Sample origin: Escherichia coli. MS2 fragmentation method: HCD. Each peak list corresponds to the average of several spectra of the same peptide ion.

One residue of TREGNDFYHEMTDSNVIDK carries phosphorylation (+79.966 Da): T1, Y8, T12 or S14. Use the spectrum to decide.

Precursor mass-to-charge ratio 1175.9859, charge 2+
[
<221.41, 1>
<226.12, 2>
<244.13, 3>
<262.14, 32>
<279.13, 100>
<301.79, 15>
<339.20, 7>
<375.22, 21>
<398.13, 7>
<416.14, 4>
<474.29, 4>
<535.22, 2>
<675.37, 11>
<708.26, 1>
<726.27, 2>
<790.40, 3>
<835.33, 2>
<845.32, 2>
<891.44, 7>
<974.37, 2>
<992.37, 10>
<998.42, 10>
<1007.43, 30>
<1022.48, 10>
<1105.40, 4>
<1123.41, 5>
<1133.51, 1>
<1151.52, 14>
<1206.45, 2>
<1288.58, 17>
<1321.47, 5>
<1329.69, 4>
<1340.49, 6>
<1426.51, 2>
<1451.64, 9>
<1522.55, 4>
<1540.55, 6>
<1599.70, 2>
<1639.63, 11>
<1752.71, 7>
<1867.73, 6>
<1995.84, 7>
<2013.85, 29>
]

The answer is T1, corresponding to T[Phospho]REGNDFYHEMTDSNVIDK. T1, not Y8, is consistent with y17++ at 1007.43, y12+ at 1451.64 and y17+ at 2013.85. T1 fits y17++ at 1007.43, y11+ at 1288.58 and y17+ at 2013.85; the alternative, T12, fails to. The signal assigned to y17++ at 1007.43, y11+ at 1288.58 and y17+ at 2013.85 is compatible with T1 and not with S14.

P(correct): 99%
Fragment ions: 244.13 (y2-H2O+) | 262.14 (y2+) | 375.22 (y3+) | 416.14 (int. EGND) | 474.29 (y4+) | 675.37 (y6+) | 790.40 (y7+) | 891.44 (y8+) | 998.42 (y17-H2O++) | 1007.43 (y17++) | 1022.48 (y9+) | 1133.51 (y10-H2O+) | 1151.52 (y10+) | 1288.58 (y11+) | 1451.64 (y12+) | 1995.84 (y17-H2O+) | 2013.85 (y17+)